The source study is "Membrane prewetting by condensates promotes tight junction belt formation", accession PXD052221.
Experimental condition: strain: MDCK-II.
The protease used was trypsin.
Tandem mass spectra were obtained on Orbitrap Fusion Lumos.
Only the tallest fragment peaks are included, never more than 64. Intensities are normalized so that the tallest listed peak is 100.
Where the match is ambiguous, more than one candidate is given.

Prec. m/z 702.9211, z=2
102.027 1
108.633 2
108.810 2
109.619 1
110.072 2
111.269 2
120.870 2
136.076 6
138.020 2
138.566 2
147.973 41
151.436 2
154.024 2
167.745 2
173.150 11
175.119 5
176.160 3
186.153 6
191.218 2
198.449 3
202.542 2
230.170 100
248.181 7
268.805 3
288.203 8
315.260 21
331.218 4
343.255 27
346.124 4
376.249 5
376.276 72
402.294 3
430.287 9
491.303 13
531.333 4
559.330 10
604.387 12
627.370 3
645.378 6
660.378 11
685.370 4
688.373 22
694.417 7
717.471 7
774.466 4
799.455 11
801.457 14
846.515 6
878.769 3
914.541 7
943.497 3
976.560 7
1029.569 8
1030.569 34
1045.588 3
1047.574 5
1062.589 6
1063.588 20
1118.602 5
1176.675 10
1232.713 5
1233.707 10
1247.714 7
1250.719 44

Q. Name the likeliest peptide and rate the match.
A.
1) [TMT6plex]-LSEELLDK[TMT6plex] 0.99

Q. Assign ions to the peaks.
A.
  376.276 y1
  491.303 y2
  604.387 y3
  717.471 y4
  846.515 y5
  1062.589 y7
  343.255 b1
  430.287 b2
  559.330 b3
  688.373 b4
  801.457 b5
  914.541 b6
  1029.569 b7
  315.260 a1
  402.294 a2
  531.333 a3
  660.378 a4
  346.124 internal-SEE
  230.170 intact tag

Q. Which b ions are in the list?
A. b1, b2, b3, b4, b5, b6 and b7.

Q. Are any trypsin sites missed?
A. It has none.

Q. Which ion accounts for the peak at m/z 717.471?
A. At m/z 717.471: y4, corresponding to the last 4 residues (LLDK), charge 1+.

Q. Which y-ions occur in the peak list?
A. y1, y2, y3, y4, y5 and y7.